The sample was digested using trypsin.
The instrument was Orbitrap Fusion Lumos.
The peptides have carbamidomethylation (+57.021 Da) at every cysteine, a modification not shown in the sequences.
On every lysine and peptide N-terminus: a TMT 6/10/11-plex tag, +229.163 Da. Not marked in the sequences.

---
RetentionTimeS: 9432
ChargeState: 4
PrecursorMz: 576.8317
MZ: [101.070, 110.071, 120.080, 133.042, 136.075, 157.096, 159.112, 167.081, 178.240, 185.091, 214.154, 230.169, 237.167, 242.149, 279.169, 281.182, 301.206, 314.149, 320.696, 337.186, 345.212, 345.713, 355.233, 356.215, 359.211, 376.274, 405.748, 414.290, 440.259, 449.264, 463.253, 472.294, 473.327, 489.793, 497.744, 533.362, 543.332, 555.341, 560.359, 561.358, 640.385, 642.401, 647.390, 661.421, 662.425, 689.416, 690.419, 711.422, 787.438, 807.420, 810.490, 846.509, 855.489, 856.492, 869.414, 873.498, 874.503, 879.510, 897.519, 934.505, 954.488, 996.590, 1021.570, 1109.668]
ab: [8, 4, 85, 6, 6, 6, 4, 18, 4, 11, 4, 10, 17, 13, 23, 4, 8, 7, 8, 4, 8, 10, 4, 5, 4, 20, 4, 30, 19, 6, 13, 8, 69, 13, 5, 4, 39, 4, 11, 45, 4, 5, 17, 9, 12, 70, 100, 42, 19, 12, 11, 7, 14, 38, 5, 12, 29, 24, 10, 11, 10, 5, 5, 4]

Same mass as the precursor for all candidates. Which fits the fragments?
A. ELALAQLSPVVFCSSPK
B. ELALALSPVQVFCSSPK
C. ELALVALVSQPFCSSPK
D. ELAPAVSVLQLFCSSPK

Result: D, ELAPAVSVLQLFCSSPK.

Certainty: 0.99
Ion assignments: 101.070 -> immonium Q | 120.080 -> immonium F | 133.042 -> immonium C(cam) | 230.169 -> intact tag | 237.167 -> y2^2 | 355.233 -> int. LQL | 359.211 -> b1 | 376.274 -> y1 | 472.294 -> b2 | 473.327 -> y2 | 543.332 -> b3 | 560.359 -> y3 | 640.385 -> b4 | 647.390 -> y4 | 711.422 -> b5 | 807.420 -> y5 | 810.490 -> b6 | 879.510 -> b7-H2O | 897.519 -> b7 | 954.488 -> y6 | 996.590 -> b8 | 1109.668 -> b9